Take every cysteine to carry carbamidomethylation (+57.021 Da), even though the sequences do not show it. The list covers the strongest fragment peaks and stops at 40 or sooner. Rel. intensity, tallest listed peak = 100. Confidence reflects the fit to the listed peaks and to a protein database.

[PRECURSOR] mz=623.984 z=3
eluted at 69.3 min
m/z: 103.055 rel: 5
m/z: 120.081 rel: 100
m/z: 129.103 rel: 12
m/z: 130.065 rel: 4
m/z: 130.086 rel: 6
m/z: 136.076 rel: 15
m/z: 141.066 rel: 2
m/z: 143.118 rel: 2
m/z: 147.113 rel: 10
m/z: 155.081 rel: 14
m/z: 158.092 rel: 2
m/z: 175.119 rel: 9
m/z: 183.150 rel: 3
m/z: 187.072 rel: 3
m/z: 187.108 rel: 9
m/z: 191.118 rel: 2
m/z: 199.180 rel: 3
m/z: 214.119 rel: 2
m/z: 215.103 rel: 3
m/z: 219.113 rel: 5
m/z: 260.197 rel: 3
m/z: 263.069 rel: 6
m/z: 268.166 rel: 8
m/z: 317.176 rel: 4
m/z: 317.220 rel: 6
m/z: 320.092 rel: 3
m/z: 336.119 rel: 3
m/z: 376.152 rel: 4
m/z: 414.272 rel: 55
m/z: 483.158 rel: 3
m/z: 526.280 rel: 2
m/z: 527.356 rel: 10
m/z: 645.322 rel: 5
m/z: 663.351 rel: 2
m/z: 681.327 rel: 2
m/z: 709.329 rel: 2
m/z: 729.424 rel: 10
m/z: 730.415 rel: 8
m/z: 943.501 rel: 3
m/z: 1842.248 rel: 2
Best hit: LLM(+15.99)DGYFADVSDIPGLK (prob. 99%)
Modifications: oxidation on M3
Theoretical neutral mass: 1868.9230 Da
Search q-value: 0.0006
Observed mass: 1868.930 Da
Fragment ions: y1 +K at 147.11, y2 +L at 260.20, y3 +G at 317.22, y4 +P at 414.27, y5 +I at 527.36, y7 +SD at 729.42, y9 +DV at 943.50, b6 at 709.33, y1-H2O at 129.10, y1-NH3 at 130.09, b6-CH4SO at 645.32, a2 at 199.18, a6 at 681.33, internal-PG at 155.08, internal-AD at 187.07, internal-VS at 187.11, internal-FA-CO at 191.12, internal-DV at 215.10, internal-FA at 219.11, internal-M(+15.99)D at 263.07, internal-IPG at 268.17, internal-M(+15.99)DG at 320.09, internal-DGY at 336.12, internal-LM(+15.99)D at 376.15, internal-M(+15.99)DGY at 483.16, immonium F at 120.08, immonium Y at 136.08

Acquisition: Sample conditions: material: cell pellet. Protease for the digest: trypsin. The experiment used Q Exactive as its mass spectrometer.